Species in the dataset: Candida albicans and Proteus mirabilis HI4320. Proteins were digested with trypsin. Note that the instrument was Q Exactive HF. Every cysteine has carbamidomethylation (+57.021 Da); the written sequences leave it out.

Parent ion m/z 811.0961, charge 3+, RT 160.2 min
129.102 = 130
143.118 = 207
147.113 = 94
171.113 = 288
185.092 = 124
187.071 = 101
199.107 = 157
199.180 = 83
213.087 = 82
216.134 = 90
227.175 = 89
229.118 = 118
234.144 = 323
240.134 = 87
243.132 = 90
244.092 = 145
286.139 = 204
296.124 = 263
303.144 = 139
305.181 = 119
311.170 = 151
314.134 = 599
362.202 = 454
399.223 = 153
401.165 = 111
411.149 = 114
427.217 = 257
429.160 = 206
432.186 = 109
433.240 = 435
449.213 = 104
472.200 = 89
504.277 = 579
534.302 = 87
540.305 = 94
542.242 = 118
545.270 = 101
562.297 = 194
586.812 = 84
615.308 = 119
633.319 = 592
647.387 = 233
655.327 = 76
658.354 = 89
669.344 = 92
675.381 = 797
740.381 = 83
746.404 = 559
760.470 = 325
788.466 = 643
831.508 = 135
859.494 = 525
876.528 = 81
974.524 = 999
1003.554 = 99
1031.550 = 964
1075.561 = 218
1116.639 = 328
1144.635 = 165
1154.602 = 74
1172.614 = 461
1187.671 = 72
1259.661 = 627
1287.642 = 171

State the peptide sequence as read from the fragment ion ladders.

With a charge of 3+, the precursor at m/z 811.0961 amounts to 2430.266 Da as a neutral molecule.

y series from the C-terminal end, starting value H2O + H+ (19.018):
y1 147.113: +128.095 = K
y2 234.144: +87.031 = S
y3 305.181: +71.037 = A
y4 362.202: +57.021 = G
y5 433.240: +71.038 = A
y6 504.277: +71.037 = A
y7 633.319: +129.042 = E
y8 746.404: +113.085 = L/I
y ion 1075.561: +329.157 = an unread stretch
y ion 1172.614: +97.053 = P
y ion 1287.642: +115.028 = D
Remaining mass between the last y ion and MH+: 1143.63 = an unread stretch

b series read N-terminus first; origin at a proton (1.007):
b ion 449.213: +448.206 = an unread stretch
b ion 562.297: +113.084 = L/I
b ion 675.381: +113.084 = L/I
b ion 788.466: +113.085 = L/I
b ion 859.494: +71.028 = A
b ion 974.524: +115.030 = D
b ion 1031.550: +57.026 = G
b ion 1144.635: +113.085 = L/I
b ion 1259.661: +115.026 = D

Partial sequence: [448.206]LLLADGLDP[329.157]LEAAGASK. Each L may be isoleucine.

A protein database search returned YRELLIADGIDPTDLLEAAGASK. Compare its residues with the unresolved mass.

Gap 448.206 -> YRE (448.207)
Gap 329.157 -> TDL (329.159)
Total: 2430.264 Da calculated, 2430.266 Da from the precursor.

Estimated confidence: 0.99
Marked peaks: 129.102 (y1-18); 143.118 (GI-28 internal); 147.113 (y1); 171.113 (GI internal); 185.092 (DP-28 internal); 187.071 (AD internal); 199.107 (PT internal); 199.180 (LL-28 internal); 213.087 (DP internal); 216.134 (y2-18); 227.175 (LL internal); 229.118 (ID internal); 234.144 (y2); 243.132 (EL internal); 244.092 (ADG internal); 286.139 (DGI internal); 296.124 (DPT-18 internal); 303.144 (b2-17); 305.181 (y3); 314.134 (DPT internal); 362.202 (y4); 401.165 (DGID internal); 427.217 (IDPT internal); 429.160 (DPTD internal); 432.186 (b3-17); 433.240 (y5); 449.213 (b3); 504.277 (y6); 534.302 (a4); 540.305 (PTDLL internal); 545.270 (b4-17); 562.297 (b4); 586.812 (y12^2+); 615.308 (y7-18); 633.319 (y7); 647.387 (a5); 658.354 (b5-17); 669.344 (PTDLLE internal); 675.381 (b5); 746.404 (y8); 760.470 (a6); 788.466 (b6); 831.508 (a7); 859.494 (b7); 974.524 (b8); 1003.554 (a9); 1031.550 (b9); 1075.561 (y11); 1116.639 (a10); 1144.635 (b10); 1154.602 (y12-18); 1172.614 (y12); 1259.661 (b11); 1287.642 (y13)